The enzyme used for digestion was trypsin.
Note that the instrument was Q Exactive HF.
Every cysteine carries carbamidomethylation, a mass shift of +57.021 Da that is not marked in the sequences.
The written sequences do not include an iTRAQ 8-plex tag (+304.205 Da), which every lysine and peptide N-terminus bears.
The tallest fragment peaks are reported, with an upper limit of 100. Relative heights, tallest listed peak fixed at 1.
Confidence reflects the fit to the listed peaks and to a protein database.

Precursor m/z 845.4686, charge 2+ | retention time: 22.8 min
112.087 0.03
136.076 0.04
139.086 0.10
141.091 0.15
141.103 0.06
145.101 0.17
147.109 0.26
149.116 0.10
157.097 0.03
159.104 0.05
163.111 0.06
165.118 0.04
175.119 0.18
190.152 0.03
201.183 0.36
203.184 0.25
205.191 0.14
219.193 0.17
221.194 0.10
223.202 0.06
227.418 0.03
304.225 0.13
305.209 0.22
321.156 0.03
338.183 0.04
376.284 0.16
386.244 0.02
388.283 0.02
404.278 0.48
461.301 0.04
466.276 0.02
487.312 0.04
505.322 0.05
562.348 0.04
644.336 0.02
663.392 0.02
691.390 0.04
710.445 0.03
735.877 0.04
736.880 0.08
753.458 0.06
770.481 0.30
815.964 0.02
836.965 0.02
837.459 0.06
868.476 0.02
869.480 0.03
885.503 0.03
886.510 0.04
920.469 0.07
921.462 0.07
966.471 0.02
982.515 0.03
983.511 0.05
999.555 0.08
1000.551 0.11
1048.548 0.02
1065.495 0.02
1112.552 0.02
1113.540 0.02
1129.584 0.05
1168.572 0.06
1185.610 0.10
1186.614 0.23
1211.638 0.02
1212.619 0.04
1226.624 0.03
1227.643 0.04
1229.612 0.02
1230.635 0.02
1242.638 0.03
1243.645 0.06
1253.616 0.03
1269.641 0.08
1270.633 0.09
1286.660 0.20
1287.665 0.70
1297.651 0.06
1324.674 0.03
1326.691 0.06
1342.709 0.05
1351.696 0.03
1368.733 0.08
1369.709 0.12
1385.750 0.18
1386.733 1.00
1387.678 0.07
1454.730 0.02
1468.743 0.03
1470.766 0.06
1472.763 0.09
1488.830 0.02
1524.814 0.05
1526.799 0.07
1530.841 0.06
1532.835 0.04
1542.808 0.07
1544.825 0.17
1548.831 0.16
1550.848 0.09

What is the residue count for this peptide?
Its length is 9 residues.

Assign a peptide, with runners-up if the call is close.
VTGENDKYR (0.99)

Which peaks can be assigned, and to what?
112.087 imm R-NH3; 136.076 imm Y; 175.119 y1; 321.156 y2-NH3; 338.183 y2; 376.284 a1; 404.278 b1; 487.312 b2-H2O; 505.322 b2; 562.348 b3; 663.392 a4; 691.390 b4; 753.458 y3-NH3; 770.481 y3; 836.965 prec-NH3^2; 868.476 y4-NH3; 885.503 y4; 920.469 b6; 982.515 y5-NH3; 999.555 y5; 1168.572 y7-NH3; 1185.610 y7; 1269.641 y8-NH3; 1286.660 y8

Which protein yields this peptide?
Fibrinogen gamma chain (A0A8C2XWS3), residues 312 to 320 (shared; other genes: 1).

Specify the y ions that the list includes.
y1, y2, y3, y4, y5, y7 and y8.